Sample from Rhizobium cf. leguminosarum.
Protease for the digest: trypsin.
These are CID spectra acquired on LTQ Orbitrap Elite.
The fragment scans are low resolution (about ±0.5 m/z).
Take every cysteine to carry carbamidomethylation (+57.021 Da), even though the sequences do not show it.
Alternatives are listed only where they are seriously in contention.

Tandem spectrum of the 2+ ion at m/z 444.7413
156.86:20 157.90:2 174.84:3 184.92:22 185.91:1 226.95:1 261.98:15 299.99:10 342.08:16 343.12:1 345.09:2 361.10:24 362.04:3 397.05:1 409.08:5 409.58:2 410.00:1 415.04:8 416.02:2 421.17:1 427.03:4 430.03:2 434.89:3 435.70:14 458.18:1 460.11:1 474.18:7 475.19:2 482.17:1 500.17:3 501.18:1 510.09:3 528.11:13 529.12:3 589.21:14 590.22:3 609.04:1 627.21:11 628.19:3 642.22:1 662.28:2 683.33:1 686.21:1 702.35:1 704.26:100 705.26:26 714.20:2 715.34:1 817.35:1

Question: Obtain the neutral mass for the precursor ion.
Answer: Multiplying (m/z − 1.00728) by 2 gives a neutral mass of 887.468 Da.

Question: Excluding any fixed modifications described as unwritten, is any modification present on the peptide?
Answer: No reportable modification.

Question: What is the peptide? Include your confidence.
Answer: ALDDLVSR
Match confidence: 0.99

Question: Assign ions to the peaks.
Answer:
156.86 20 a2 or y1-H2O
157.90 2 n/a
174.84 3 y1
184.92 22 b2
185.91 1 n/a
226.95 1 n/a
261.98 15 y2
299.99 10 b3
342.08 16 n/a
343.12 1 n/a
345.09 2 n/a
361.10 24 y3
362.04 3 y3 iso1
397.05 1 n/a
409.08 5 y7 2+
409.58 2 n/a
410.00 1 n/a
415.04 8 b4
416.02 2 b4 iso1
421.17 1 n/a
427.03 4 n/a
430.03 2 n/a
434.89 3 n/a
435.70 14 prec-H2O 2+
458.18 1 n/a
460.11 1 n/a
474.18 7 y4
475.19 2 y4 iso1
482.17 1 n/a
500.17 3 a5
501.18 1 n/a
510.09 3 b5-H2O
528.11 13 b5
529.12 3 b5 iso1
589.21 14 y5
590.22 3 y5 iso1
609.04 1 n/a
627.21 11 b6
628.19 3 b6 iso1
642.22 1 n/a
662.28 2 n/a
683.33 1 n/a
686.21 1 n/a
702.35 1 n/a
704.26 100 y6
705.26 26 y6 iso1
714.20 2 b7
715.34 1 b7 iso1
817.35 1 n/a

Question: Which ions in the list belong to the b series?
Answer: b2, b3, b4, b5, b6 and b7.